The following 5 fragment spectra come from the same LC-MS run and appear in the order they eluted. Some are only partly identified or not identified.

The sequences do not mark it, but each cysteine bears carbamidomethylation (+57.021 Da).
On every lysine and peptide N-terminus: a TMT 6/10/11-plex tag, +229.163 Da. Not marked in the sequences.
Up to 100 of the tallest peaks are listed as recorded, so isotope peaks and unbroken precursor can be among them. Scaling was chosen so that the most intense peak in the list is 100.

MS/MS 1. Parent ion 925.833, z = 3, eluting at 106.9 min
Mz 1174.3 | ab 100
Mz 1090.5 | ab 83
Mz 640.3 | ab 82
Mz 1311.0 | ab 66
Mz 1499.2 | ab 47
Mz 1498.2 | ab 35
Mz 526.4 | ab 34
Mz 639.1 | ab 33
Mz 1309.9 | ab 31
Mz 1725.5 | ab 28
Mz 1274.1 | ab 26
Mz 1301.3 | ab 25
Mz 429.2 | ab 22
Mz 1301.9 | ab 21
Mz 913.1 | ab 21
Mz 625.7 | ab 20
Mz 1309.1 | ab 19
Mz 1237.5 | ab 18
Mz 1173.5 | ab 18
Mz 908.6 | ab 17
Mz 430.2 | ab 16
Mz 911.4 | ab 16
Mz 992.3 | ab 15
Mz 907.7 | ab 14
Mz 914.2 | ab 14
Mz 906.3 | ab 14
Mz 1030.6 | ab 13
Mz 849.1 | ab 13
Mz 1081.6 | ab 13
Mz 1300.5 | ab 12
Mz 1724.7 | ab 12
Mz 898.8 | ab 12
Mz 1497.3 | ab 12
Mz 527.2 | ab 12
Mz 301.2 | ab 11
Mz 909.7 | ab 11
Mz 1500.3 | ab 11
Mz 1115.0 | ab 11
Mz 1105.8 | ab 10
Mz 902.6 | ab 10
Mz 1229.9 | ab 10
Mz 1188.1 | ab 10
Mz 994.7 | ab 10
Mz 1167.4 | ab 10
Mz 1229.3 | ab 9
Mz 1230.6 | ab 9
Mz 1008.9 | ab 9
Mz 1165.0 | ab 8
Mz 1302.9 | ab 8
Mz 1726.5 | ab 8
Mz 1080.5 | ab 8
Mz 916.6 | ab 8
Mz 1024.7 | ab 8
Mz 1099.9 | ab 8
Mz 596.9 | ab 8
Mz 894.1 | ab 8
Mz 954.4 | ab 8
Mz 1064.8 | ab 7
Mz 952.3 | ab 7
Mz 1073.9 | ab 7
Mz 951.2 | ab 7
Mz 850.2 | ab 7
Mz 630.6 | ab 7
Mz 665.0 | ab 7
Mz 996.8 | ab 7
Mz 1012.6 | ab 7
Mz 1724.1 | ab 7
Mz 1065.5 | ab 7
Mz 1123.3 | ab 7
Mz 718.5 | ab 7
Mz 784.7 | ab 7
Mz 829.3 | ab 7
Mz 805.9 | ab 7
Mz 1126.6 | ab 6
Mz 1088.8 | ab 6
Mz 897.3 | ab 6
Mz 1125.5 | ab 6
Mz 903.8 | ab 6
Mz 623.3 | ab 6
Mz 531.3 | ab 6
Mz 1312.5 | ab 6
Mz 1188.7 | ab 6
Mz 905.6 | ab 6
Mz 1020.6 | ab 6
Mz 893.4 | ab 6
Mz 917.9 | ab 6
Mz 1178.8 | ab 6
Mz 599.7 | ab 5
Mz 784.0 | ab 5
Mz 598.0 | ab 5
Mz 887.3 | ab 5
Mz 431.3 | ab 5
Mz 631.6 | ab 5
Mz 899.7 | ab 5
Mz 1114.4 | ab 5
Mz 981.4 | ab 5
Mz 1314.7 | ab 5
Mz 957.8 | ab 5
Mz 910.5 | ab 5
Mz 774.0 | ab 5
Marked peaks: 531.3: y4; 630.6: y5 +V; 1080.5: y9; 1167.4: y10 +S; 1314.7: y11 +F; 1724.7: y15; 1090.5: y17++ +PK; 1174.3: y19++ +PA; 301.2: b1 +A; 429.2: b2 +Q; 526.4: b3 +P; 913.1: b13++; 994.7: b14++ +Y; 1073.9: b16++ +AS; 1123.3: b17++ +V; 1188.1: b18++ +Q(deam); 1237.5: b19++ +V; 1301.3: b20++ +Q; 1178.8: b18-H2O++
Ranked matches: {"AQPAPKPEPSFSEYASVQ(deam)VQR": 0.60, "AQPAPKPEPSFSEYASVQVQ(deam)R": 0.30}

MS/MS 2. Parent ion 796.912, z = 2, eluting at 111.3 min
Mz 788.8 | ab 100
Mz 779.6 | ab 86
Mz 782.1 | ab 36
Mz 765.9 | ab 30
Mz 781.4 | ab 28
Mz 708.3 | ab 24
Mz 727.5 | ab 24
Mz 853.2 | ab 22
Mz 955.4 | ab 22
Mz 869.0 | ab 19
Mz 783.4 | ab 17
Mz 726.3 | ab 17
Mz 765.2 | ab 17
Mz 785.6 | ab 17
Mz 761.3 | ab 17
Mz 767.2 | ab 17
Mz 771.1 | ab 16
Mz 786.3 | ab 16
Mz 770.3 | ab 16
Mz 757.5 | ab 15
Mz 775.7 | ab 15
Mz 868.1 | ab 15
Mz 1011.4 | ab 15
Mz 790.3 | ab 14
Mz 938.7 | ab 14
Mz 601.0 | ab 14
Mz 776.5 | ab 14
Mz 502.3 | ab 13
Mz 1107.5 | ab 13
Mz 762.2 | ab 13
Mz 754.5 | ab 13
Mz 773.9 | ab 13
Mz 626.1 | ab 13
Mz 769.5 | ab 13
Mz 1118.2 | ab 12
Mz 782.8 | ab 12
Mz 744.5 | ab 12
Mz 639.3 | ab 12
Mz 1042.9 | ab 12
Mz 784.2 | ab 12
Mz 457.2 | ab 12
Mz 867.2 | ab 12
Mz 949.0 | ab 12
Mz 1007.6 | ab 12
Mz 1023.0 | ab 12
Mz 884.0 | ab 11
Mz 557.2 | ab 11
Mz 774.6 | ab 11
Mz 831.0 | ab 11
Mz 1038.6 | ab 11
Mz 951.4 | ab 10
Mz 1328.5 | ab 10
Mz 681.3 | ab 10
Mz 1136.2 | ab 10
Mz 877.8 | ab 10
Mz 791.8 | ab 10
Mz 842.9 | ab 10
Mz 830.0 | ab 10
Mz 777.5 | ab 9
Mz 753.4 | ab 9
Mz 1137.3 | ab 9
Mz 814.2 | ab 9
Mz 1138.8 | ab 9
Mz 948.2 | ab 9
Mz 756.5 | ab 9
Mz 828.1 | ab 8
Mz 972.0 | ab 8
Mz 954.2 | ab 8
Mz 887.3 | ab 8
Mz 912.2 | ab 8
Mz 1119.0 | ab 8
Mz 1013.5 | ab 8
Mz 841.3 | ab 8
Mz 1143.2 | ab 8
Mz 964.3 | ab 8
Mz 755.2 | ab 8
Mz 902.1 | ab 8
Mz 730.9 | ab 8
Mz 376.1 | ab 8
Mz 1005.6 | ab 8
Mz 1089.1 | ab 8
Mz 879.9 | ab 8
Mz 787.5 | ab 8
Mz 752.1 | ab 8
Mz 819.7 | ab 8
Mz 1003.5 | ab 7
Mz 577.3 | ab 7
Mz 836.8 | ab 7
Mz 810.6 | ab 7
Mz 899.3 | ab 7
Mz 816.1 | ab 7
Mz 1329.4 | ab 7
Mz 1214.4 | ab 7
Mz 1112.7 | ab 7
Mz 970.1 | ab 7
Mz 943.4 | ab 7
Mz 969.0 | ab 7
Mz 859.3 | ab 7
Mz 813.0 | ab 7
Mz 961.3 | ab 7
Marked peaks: 639.3: y6; 752.1: y7 +L; 867.2: y8 +D; 457.2: b3 +GAV; 726.3: b6 +VGI; 841.3: b7 +D; 1011.4: b9 +LG; 1112.7: b10 +T; 708.3: b6-H2O; 788.8: parent-NH3++
Ranked matches: {"GAVVGIDLGTTNSC": 0.50}

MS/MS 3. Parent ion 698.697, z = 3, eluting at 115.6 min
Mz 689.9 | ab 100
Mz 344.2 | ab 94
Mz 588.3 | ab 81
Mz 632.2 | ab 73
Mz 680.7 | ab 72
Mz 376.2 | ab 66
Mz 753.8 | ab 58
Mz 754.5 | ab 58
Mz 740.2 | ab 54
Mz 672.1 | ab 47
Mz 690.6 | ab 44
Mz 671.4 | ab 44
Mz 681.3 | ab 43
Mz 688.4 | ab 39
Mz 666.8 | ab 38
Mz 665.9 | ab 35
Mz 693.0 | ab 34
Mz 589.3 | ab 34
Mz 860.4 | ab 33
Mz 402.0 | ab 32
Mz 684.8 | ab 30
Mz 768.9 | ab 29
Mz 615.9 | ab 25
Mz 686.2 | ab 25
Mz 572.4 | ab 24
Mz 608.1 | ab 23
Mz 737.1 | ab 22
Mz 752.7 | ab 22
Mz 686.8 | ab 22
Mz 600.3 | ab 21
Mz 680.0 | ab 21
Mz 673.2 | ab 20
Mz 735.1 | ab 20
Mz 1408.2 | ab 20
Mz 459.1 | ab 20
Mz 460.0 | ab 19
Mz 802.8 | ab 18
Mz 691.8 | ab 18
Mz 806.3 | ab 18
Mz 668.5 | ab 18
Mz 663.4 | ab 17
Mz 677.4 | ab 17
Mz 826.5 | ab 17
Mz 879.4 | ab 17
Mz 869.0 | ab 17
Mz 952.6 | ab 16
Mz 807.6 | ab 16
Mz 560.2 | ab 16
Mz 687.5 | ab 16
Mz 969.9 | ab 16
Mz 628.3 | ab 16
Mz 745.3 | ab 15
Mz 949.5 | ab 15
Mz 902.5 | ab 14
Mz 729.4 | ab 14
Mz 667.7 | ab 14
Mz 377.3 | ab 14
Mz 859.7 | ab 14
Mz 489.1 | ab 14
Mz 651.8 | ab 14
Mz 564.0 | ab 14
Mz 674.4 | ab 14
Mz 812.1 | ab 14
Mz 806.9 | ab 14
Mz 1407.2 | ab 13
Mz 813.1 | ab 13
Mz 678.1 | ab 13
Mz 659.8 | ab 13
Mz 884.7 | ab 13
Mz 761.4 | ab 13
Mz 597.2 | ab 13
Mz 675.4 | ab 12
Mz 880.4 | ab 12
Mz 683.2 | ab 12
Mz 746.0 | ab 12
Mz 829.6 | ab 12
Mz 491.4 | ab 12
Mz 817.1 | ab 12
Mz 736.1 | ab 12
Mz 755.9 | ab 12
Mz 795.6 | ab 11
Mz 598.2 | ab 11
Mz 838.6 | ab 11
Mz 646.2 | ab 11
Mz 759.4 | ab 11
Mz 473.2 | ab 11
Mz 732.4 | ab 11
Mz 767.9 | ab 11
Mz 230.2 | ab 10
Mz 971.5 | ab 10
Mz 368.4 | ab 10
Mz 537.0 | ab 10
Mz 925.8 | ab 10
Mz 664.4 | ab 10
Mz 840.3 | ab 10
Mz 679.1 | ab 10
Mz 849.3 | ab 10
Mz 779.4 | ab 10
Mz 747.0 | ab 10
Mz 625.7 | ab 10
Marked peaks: 376.2: y1 +K; 491.4: y2 +D; 588.3: y3 +P; 368.4: y4++ +F; 344.2: b4++; 402.0: b5++ +D; 459.1: b6++ +D; 615.9: b9++ +LLS; 680.7: b10++ +E; 753.8: b11++ +F; 671.4: b10-H2O++; 473.2: a2 or y2-H2O; 572.4: b8++ or b3; 693.0: parent-H2O+++; 377.3: y1 M+1
Ranked matches: {"DRAN(deam)DDLLSEFPDK": 0.80}

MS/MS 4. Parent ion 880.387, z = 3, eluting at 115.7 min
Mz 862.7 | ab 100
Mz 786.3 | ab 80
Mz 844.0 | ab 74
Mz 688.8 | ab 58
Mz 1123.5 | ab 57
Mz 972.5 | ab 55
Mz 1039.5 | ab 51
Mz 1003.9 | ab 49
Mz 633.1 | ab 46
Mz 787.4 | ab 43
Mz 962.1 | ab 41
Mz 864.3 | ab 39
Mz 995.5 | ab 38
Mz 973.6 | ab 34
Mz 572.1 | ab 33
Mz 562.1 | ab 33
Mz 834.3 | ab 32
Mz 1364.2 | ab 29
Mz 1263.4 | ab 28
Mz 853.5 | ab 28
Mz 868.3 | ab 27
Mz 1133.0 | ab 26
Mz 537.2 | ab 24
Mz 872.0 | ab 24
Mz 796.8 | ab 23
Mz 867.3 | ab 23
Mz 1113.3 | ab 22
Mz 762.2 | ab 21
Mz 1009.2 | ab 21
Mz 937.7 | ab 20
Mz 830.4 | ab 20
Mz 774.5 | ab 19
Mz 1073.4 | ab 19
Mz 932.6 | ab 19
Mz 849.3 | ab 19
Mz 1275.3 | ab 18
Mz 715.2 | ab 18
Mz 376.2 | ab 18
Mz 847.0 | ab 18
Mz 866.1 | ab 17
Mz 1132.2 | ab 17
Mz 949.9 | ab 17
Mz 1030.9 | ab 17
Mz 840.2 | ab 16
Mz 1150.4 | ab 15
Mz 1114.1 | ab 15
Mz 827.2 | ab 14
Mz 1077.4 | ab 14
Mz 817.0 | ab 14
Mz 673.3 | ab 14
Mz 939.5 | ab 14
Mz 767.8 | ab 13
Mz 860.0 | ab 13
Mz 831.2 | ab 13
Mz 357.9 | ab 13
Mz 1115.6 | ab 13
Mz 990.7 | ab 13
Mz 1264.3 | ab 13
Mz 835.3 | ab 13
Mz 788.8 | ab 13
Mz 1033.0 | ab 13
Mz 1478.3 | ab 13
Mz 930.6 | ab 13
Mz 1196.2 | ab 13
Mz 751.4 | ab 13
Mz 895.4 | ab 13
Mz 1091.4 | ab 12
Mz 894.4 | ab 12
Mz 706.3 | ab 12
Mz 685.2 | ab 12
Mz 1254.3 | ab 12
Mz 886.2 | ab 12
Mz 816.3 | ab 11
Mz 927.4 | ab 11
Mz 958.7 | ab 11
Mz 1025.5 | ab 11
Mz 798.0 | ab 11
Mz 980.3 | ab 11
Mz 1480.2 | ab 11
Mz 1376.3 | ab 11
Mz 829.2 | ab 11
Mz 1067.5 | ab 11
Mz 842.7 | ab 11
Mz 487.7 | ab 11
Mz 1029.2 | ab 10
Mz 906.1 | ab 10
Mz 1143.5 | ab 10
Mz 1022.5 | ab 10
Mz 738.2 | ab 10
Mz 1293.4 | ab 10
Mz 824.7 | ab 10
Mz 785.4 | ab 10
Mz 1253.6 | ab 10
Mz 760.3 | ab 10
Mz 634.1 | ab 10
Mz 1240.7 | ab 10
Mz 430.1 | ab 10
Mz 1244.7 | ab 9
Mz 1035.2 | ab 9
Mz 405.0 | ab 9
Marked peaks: 376.2: y4; 562.1: y6 +GE; 633.1: y7 +A; 762.2: y8 +E; 962.1: y10 +EA; 1077.4: y11 +D; 1263.4: y13 +Q(deam)G; 572.1: b3 +DNL; 673.3: b4 +T; 786.3: b5 +L; 972.5: b6 +W; 1073.4: b7 +T; 939.5: b15++; 1003.9: b16++ +E; 1039.5: b17++ +A; 1254.3: b22++; 1143.5: b8-NH3; 1123.5: b19-H2O++; 634.1: y7 M+1; 787.4: b5 M+1; 973.6: b6 M+1; 1264.3: y13 M+1
Ranked matches: {"DNLTLWTSDTQ(deam)GDEAEAGEGGEN": 0.90}
Modified residues: deamidation on Q11; Elemental formula: C105[13C]4H164N27[15N]O48; Share of listed intensity explained: 33%; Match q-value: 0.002

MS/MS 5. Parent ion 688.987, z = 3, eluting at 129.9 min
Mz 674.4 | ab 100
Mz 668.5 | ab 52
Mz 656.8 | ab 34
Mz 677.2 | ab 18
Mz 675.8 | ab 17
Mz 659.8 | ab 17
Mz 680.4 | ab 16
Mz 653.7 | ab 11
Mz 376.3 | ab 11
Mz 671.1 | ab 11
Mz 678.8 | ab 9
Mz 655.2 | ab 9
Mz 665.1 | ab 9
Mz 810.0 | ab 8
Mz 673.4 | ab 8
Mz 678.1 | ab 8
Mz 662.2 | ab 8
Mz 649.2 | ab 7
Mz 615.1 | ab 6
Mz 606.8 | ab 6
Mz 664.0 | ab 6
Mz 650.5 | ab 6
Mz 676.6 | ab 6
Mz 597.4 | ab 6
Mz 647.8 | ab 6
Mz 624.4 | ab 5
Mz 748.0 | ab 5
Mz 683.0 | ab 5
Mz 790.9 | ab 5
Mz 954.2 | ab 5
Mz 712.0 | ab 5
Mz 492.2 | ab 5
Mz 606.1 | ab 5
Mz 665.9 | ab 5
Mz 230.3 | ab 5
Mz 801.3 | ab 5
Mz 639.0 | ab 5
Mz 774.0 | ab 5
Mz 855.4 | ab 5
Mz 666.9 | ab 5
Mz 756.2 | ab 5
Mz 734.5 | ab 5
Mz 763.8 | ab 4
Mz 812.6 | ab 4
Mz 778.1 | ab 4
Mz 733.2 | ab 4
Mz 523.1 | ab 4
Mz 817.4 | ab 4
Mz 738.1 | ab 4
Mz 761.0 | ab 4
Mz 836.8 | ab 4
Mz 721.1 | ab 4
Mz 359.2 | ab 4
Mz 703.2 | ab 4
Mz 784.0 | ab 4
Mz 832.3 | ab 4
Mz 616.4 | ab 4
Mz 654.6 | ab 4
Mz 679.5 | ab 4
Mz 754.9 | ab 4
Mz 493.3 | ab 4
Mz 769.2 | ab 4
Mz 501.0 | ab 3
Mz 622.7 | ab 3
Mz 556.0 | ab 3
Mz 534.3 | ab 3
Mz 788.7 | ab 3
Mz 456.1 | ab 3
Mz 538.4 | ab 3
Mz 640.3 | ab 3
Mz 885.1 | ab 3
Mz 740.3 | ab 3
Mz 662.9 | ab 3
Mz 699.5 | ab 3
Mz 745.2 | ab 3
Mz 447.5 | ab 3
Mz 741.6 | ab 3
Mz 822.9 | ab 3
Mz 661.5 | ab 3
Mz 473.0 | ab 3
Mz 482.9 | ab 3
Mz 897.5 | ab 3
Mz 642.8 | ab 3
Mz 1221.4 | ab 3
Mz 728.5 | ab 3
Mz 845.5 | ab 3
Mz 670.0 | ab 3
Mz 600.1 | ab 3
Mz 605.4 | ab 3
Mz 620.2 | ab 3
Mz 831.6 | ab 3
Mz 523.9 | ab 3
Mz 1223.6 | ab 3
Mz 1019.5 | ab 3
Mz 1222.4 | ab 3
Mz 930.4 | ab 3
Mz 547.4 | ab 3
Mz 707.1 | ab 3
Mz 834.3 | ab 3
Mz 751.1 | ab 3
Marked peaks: nothing assigned
Ranked matches: no reliable match

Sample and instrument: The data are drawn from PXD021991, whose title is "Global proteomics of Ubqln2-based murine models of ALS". Organisms in this study: Homo sapiens and Mus musculus. Urea lysis, reduction/alkylation, methanol-chloroform precipitation, LysC/trypsin digestion, TMT10-plex labelling, basic-pH reversed-phase fractionation (12 fractions), nanoLC C18 with SPS-MS3 on an Orbitrap Fusion. The sample: material: hippocampus; tmt channels: Ubqln2 knockout and wild type littermates mixed; method: TMT10-plex SPS-MS3, Orbitrap Fusion; fraction: 6. Enzyme: trypsin. Peptides were fragmented with CID. Fragment tolerance: 0.5 m/z.